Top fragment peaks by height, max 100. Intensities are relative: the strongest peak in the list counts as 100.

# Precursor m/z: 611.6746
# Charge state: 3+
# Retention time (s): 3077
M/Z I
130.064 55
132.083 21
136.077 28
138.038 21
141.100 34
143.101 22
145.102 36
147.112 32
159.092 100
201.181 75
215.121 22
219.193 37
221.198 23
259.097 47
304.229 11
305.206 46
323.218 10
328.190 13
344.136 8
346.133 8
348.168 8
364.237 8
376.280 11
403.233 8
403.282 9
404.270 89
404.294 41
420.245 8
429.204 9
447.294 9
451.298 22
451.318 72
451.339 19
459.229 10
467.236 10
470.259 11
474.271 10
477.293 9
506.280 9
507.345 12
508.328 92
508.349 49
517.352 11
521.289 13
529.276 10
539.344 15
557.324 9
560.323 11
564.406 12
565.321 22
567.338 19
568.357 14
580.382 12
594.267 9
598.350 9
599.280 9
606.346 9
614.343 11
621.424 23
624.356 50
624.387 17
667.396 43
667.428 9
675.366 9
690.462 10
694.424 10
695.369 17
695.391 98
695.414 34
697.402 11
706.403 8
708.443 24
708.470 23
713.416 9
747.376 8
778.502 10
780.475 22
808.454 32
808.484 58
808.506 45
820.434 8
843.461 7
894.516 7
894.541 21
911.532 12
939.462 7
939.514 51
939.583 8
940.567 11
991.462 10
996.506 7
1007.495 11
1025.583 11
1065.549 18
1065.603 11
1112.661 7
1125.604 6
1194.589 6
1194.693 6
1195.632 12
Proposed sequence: [iTRAQ8plex]-VYGALMWSLGK[iTRAQ8plex] (99%)
Mods: an iTRAQ 8-plex tag on the N-terminus and an iTRAQ 8-plex tag on K11 | Explained intensity: 27% | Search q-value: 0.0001 | Precursor neutral mass: 1832.002 Da
Fragment matches:
- 451.32: y1 +K[iTRAQ8plex]
- 508.35: y2 +G
- 621.42: y3 +L
- 708.44: y4 +S
- 894.54: y5 +W
- 1025.58: y6 +M
- 567.34: b2 +[iTRAQ8plex]-VY
- 624.36: b3 +G
- 695.41: b4 +A
- 808.48: b5 +L
- 939.51: b6 +M
- 1125.60: b7 +W
- 606.35: b3-H2O
- 376.28: a1
- 539.34: a2
- 911.53: a6
- 136.08: Imm-Y
- 159.09: Imm-W

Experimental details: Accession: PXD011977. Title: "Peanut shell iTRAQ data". The analysed material came from Arachis hypogaea. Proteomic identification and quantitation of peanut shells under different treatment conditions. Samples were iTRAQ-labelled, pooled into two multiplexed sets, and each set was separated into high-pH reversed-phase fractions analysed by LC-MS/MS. Conditions of this sample: run type: fraction series; material: shell; extract: high-pH reversed-phase peptide fraction; itraq channels: mixed treatment conditions. The protease used was trypsin. Which instrument? TripleTOF 5600.